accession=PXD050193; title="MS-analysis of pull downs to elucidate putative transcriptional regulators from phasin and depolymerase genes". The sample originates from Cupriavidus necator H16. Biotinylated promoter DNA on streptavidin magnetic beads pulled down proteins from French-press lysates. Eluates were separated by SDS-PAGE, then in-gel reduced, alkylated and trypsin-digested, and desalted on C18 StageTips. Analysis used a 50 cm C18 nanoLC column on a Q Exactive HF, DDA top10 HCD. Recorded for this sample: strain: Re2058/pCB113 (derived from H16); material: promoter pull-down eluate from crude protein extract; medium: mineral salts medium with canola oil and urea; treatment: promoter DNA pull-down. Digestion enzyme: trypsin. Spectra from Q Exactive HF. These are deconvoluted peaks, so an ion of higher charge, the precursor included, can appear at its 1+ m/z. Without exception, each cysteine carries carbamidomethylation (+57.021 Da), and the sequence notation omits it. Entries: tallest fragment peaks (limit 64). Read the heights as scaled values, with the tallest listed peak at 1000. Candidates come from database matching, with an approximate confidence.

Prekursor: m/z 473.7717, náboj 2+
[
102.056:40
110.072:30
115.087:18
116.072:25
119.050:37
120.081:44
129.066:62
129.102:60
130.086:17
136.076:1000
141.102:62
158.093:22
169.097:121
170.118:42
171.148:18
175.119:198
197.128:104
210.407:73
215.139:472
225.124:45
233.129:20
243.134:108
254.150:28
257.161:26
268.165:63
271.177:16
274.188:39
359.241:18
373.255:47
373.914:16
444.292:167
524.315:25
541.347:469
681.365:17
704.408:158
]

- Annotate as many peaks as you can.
  175.119 (y(1)+ +R), 274.188 (y(2)+ +V), 373.255 (y(3)+ +V), 444.292 (y(4)+ +A), 541.347 (y(5)+ +P), 271.177 (y(5)++), 704.408 (y(6)+ +Y), 243.134 (b(2)+ +EI), 158.093 (y(1)-NH3+), 257.161 (y(2)-NH3+), 524.315 (y(5)-NH3+), 225.124 (b(2)-H2O+), 102.056 (a(1)+), 215.139 (a(2)+), 141.102 (int PA-CO), 169.097 (int PA), 268.165 (int PAV), 136.076 (Imm-Y)

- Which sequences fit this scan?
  {"EIYPAVVR": "99%"}

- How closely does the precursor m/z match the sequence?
  Computed m/z 473.7715, giving +0.5 ppm error.

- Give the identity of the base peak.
  At m/z 136.076: Imm-Y, corresponding to the immonium ion of tyrosine.